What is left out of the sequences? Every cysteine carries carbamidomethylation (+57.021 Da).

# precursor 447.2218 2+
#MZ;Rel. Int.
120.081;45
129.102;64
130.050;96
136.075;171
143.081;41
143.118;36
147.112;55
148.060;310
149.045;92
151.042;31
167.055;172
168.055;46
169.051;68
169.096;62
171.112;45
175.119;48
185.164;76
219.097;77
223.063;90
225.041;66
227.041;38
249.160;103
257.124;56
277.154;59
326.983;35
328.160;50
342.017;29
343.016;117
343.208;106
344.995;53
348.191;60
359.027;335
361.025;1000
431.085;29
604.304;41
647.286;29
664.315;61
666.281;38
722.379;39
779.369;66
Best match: YLAAGQAAE
Posterior probability: 99%
PTMs: none
Calculated mass: 892.4290 Da
Bonds covered: 5 of 8
Precursor neutral mass: 892.429 Da
Annotated peaks:
mz,ion
130.050,y1-H2O
136.075,Y immonium
148.060,y1
219.097,y2
249.160,a2
257.124,int AGQ
277.154,b2
328.160,int AAGQ
348.191,b3
604.304,b6

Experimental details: Cleaved with trypsin. Spectra from Q Exactive, fragmentation method HCD.